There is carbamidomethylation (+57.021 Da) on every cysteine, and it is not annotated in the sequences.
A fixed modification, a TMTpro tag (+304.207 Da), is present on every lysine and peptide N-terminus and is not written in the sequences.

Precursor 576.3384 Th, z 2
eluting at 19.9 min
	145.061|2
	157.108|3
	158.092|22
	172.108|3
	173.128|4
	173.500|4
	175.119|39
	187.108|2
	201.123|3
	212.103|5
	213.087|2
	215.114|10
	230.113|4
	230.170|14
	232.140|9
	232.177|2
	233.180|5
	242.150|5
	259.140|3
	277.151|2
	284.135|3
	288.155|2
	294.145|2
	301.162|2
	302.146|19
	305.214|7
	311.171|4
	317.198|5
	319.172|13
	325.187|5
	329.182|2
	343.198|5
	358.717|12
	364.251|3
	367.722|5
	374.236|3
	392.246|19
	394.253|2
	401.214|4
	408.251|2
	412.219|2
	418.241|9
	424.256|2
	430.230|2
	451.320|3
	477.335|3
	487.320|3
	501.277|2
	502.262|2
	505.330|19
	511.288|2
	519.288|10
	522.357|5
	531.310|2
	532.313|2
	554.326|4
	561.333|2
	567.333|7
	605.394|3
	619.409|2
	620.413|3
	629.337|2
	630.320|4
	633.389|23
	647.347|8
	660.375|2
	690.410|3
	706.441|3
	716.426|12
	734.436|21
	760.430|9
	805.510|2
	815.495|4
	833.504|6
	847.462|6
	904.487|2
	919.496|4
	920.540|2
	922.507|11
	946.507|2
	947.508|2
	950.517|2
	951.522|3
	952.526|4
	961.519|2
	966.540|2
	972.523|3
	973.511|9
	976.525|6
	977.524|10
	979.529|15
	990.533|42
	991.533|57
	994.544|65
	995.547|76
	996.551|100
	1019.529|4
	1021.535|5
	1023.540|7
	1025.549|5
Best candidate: SLQTVSGR
Assignment confidence: 0.99
Modified residues: only the fixed ones
Formula: C42[13C]7H87N13[15N]2O16
Monoisotopic mass: 1150.6631 Da
Precursor error: -0.7 ppm
Intensity explained: 36%
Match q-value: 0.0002
Protein: Apoptosis inhibitor 5 (Api5, B1WC49)
Taxon: Rattus norvegicus
Observed mass: 1150.662 Da
Peak annotations: 157.108 y1-18, 158.092 y1-17, 175.119 y1, 215.114 y2-17, 232.140 y2, 288.155 int TVS, 301.162 y3-18, 302.146 y3-17, 305.214 intact tag, 311.171 int QTV-18, 319.172 y3, 325.187 int LQT-18, 329.182 int QTV, 343.198 int LQT, 364.251 a1, 392.246 b1, 401.214 y4-17, 418.241 y4, 477.335 a2, 487.320 b2-18, 501.277 y5-18, 502.262 y5-17, 505.330 b2, 519.288 y5, 567.333 prec-18^2, 605.394 a3, 629.337 y6-18, 630.320 y6-17, 633.389 b3, 647.347 y6, 706.441 a4, 716.426 b4-18, 734.436 b4, 760.430 y7, 805.510 a5, 815.495 b5-18, 833.504 b5, 920.540 b6

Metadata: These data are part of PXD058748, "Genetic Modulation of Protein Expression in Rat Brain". Sample origin: Rattus norvegicus. Sample details: material: whole brain. The digestion used trypsin. Instrument used: Orbitrap Fusion. Fragmentation used: HCD.